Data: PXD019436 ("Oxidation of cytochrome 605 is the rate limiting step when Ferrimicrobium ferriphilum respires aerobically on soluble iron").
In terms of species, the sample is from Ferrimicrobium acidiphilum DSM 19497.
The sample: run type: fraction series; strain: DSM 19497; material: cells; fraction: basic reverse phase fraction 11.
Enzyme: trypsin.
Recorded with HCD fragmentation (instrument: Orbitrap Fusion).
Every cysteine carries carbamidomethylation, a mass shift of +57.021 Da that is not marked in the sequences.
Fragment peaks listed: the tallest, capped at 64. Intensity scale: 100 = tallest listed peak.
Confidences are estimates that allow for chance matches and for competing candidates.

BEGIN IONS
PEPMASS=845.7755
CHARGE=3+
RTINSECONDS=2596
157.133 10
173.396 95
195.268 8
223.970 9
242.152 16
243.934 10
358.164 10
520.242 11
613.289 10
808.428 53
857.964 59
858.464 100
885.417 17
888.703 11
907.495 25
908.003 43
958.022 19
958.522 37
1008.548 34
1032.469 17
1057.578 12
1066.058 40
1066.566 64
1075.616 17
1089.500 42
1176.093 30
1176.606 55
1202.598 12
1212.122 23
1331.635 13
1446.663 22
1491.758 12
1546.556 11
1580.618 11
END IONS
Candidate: IAGYDTTVVGVFPDEVLDVVDRR - fairly confident
Modifications: none | Formula: C113H179N29O37 | Intensity explained: 56% | Bonds covered: 8 of 22 | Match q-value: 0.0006 | Protein's organism: Ferrimicrobium acidiphilum | Observed mass: 2534.305 Da | Order not fixed by the main ion series: I1-A2, G10-R23
Peak assignments:
| m/z | ion |
|---|---|
| 157.13 | a2 |
| 242.15 | b3 |
| 520.24 | b5 |
| 808.43 | y14(2+) |
| 857.96 | y15(2+) |
| 858.46 | y15(2+) iso1 |
| 907.50 | y16(2+) |
| 908.00 | y16(2+) iso1 |
| 958.02 | y17(2+) |
| 958.52 | y17(2+) iso1 |
| 1008.55 | y18(2+) |
| 1066.06 | y19(2+) |
| 1066.57 | y19(2+) iso1 |
| 1176.09 | y21(2+) |
Probable second peptide in the scan: LMDELGFFEEAAYR, charge 2, m/z 845.89; its peaks: y7 885.42, y9 1089.50, y11 1331.64, y12 1446.66